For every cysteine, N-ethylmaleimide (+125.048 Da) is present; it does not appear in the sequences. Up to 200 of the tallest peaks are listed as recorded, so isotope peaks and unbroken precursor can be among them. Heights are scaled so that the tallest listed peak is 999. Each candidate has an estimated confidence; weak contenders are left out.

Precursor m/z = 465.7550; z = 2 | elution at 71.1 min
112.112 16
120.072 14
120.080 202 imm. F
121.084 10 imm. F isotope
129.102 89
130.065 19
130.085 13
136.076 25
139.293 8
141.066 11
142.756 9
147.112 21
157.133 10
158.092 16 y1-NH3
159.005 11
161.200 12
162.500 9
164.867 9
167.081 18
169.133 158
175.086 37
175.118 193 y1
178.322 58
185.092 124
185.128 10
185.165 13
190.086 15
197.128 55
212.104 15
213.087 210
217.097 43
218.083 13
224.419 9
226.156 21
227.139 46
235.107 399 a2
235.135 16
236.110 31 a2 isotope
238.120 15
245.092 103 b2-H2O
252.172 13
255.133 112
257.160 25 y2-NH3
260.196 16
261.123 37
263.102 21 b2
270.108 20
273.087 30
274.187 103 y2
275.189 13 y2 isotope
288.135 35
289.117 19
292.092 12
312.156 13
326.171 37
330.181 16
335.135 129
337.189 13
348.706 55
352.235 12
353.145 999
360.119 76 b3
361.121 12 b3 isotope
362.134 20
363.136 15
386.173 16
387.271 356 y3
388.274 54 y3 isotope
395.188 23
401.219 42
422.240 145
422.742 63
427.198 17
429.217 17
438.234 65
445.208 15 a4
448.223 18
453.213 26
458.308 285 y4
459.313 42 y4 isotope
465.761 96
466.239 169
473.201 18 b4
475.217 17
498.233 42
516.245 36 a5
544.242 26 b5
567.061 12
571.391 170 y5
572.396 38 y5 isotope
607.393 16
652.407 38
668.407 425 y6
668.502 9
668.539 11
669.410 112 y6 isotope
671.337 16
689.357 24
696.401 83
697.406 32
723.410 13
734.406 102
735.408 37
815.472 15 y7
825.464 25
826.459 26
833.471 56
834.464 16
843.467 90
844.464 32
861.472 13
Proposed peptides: {"DFD(-h2o)LALVR": "90%"}
PTMs: dehydration on D3 | Elemental formula: C43H67N11O12 | Calculated mass: 929.4971 Da | Error: -1.7 ppm | Backbone bonds with an ion: 7 of 7 | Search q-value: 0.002 | Observed mass: 929.495 Da | Order not shown by the fragments: none

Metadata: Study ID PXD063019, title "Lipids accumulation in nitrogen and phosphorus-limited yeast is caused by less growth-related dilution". Organisms in this study: Yarrowia lipolytica and Rhodotorula toruloides. Protein cleavage by trypsin. Fragmentation by HCD.